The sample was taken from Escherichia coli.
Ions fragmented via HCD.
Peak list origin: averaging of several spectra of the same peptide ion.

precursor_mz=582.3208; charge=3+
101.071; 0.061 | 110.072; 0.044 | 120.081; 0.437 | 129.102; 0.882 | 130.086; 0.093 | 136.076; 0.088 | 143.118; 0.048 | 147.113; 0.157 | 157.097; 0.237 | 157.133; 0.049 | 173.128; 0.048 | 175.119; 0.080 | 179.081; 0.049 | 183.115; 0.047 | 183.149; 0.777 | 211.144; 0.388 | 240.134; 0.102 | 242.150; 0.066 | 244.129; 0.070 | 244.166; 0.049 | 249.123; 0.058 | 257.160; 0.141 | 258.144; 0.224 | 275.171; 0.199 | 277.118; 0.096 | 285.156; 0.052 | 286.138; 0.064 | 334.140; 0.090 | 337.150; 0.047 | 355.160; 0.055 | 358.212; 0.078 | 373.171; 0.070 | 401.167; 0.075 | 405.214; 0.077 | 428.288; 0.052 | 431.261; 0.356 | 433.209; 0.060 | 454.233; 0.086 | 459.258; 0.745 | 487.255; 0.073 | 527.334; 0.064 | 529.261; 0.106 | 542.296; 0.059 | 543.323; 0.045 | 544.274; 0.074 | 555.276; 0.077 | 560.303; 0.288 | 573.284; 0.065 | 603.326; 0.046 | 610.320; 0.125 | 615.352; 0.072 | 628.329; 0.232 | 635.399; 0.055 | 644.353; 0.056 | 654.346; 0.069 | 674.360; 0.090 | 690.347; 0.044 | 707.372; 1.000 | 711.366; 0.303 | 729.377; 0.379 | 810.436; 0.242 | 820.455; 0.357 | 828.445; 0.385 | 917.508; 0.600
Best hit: GVEDKVTVPLFEGVQK [high, 99%]
PTMs: none
Formula: C79H129N19O25
Calculated monoisotopic mass: 1743.9407 Da
Intensity explained: 86%
Backbone bonds with an ion: 13 of 15
Protein: Thiol:disulfide interchange protein DsbA (dsbA, P0AEG4)
Residues: 102-117
Fragment assignments:
147.113 → y1
275.171 → y2
431.261 → y4
560.303 → y5
707.372 → y6
820.455 → y7
917.508 → y8
459.258 → y8++
157.097 → b2
286.138 → b3
401.167 → b4
529.261 → b5
628.329 → b6
729.377 → b7
828.445 → b8
130.086 → y1-NH3
257.160 → y2-H2O
542.296 → y5-H2O
690.347 → y6-NH3
610.320 → b6-H2O
711.366 → b7-H2O
810.436 → b8-H2O
129.102 → a2
258.144 → a3
373.171 → a4
183.149 → int(PL-CO)
211.144 → int(PL)
244.129 → int(DK)
249.123 → int(FE-CO)
277.118 → int(FE)
285.156 → int(GVQ)
334.140 → int(FEG)
358.212 → int(PLF)
428.288 → int(KVTV)
433.209 → int(FEGV)
487.255 → int(PLFE)
544.274 → int(PLFEG)
101.071 → imm Q
120.081 → imm F